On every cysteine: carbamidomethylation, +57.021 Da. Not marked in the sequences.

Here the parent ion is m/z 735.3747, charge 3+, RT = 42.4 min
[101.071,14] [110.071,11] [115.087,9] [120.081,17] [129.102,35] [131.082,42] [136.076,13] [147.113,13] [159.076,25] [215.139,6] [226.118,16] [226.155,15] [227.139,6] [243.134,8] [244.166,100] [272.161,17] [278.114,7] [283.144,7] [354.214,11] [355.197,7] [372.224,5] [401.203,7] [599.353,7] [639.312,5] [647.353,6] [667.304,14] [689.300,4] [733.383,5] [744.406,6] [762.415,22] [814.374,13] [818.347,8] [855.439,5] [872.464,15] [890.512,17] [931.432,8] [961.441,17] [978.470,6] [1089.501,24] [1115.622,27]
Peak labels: 101.07 is Imm-Q | 110.07 is Imm-H | 120.08 is Imm-F | 129.10 is y1-H2O | 131.08 is a2 | 136.08 is Imm-Y | 147.11 is y1 | 159.08 is b2 | 215.14 is internal-IE-CO | 226.12 is internal-QP | 226.16 is y2-H2O | 227.14 is y2-NH3 | 243.13 is internal-IE | 244.17 is y2 | 272.16 is b3 | 278.11 is internal-YN | 354.21 is y3-H2O | 355.20 is y3-NH3 | 372.22 is y3 | 401.20 is b4 | 599.35 is y5 | 639.31 is a6 | 667.30 is b6 | 744.41 is internal-PQKYNL | 762.42 is y6 | 814.37 is b7 | 890.51 is y7 | 961.44 is b8 | 1089.50 is b9 | 1115.62 is y9
What it could be:
1) SAIEEHFFQPQKYNLQPK: 0.99
Modified residues: none
Formula: C102H150N26O29
Calculated monoisotopic mass: 2203.1062 Da
Precursor error: -1.8 ppm
Backbone bonds with an ion: 13 of 17
Organism: Homo sapiens
Measured neutral mass: 2203.102 Da

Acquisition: Sampled organism(s): Homo sapiens. Recorded for this sample: clinical group: histologically normal; time: adult; material: B cells; extract: basic reversed-phase peptide fractionation; method: basic reversed-phase fractionation, LTQ Orbitrap Velos; fraction: 09. Method used for fragmentation: HCD.